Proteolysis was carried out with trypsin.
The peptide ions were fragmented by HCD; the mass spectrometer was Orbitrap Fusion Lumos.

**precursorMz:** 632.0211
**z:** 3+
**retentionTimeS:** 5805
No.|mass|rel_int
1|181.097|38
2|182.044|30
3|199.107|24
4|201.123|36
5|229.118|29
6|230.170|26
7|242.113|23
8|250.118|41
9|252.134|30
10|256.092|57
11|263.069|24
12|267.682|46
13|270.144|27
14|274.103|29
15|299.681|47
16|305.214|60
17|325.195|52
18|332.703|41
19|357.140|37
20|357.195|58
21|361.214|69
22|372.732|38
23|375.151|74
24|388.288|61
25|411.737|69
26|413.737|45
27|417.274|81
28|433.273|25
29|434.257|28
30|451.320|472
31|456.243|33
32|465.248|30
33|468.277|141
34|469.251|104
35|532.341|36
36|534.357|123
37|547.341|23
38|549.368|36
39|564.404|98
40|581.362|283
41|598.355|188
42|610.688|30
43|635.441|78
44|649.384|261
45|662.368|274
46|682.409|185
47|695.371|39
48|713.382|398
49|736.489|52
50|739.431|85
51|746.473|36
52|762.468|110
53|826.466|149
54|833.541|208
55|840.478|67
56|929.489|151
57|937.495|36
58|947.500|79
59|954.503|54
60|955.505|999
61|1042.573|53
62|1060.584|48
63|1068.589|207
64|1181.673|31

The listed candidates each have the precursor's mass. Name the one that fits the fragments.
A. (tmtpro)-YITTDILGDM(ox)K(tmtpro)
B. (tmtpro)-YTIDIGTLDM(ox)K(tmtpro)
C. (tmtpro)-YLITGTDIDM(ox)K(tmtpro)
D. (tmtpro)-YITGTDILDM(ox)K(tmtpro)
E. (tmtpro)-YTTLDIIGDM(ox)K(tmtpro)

Answer: D
In terms of matched b and y ions, the counts are 9 for A, 11 for B, 11 for C, 15 for D and 7 for E.

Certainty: high, 99%
Annotated peaks: 451.320 y1, 598.355 y2, 299.681 y2²⁺, 713.382 y3, 357.195 y3²⁺, 826.466 y4, 413.737 y4²⁺, 468.277 b1, 581.362 b2, 682.409 b3, 739.431 b4, 840.478 b5, 955.505 b6, 1068.589 b7, 1181.673 b8, 534.357 y2-CH4SO, 267.682 y2-CH4SO²⁺, 649.384 y3-CH4SO, 695.371 y3-H2O, 325.195 y3-CH4SO²⁺, 762.468 y4-CH4SO, 937.495 b6-H2O, 610.688 precursor-CH4SO³⁺, 201.123 internal DI-CO, 229.118 internal DI, 256.092 internal GTD-H2O, 263.069 internal DM(ox), 274.103 internal GTD, 375.151 internal TGTD, 305.214 whole tag